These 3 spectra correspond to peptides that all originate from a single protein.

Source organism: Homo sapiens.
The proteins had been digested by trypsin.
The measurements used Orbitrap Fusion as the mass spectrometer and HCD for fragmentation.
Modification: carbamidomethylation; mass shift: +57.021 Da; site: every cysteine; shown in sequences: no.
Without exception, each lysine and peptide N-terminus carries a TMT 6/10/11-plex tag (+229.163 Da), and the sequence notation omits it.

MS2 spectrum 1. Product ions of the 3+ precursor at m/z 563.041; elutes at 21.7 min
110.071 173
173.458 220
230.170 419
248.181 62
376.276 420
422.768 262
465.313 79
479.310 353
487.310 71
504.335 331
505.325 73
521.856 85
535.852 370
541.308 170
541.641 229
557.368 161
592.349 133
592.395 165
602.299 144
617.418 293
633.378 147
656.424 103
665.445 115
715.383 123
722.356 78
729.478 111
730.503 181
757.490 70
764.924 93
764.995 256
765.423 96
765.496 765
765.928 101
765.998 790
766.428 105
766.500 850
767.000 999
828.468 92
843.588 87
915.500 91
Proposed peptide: QKELLLQK
Confidence: secure
Marked peaks: 230.17 = tag ion; 376.28 = y1; 422.77 = b3 2+; 479.31 = b4 2+; 487.31 = y2-NH3; 504.34 = y2; 535.85 = b5 2+; 557.37 = precursor-NH3 3+; 592.40 = b6 2+; 617.42 = y3; 656.42 = b7 2+; 665.45 = y7 2+; 730.50 = y4; 843.59 = y5
Further peaks fit a co-eluting peptide: EQDLLSHEQK (3+), giving 602.30 = b3; 633.38 = y3; 715.38 = b4; 828.47 = b5; 915.50 = b6

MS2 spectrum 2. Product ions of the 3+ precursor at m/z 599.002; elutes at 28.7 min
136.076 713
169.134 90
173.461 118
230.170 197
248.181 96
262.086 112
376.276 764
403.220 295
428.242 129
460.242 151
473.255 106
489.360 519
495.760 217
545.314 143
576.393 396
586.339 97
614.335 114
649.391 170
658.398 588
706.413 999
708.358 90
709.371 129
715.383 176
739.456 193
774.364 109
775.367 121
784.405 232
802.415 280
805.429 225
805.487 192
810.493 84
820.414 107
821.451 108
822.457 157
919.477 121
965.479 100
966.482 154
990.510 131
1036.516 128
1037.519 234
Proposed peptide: IDSLM(+15.99)NAVGCLK
Confidence: secure
Marked peaks: 230.17 = tag ion; 262.09 = internal-M(+15.99)N; 376.28 = y1; 489.36 = y2; 545.31 = b3; 649.39 = y3; 658.40 = b4; 706.41 = y4; 805.43 = b5; 805.49 = y5; 919.48 = b6; 990.51 = b7

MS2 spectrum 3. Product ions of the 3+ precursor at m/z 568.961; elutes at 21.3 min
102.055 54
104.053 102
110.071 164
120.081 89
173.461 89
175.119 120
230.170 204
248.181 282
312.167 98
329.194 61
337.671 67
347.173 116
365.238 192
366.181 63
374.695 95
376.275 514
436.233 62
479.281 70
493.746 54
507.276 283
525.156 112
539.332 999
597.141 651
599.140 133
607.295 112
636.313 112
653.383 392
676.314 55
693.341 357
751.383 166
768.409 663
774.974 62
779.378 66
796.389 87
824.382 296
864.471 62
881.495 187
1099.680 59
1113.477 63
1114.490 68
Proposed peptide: NYEGMIDNYK
Confidence: secure
Marked peaks: 102.06 = immonium E; 104.05 = immonium M; 230.17 = tag ion; 376.28 = y1; 479.28 = a2; 507.28 = b2; 653.38 = y3; 676.31 = b4-NH3; 693.34 = b4; 751.38 = y4-NH3; 768.41 = y4; 796.39 = a5; 824.38 = b5; 864.47 = y5-NH3; 881.50 = y5

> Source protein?
Outer dense fiber protein 2 (ODF2, Q5BJF6).

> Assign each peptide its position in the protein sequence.
IDSLMNAVGCLK (127-138), QKELLLQK (252-259), NYEGMIDNYK (538-547).

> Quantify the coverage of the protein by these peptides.
Coverage 4% (30/829 residues).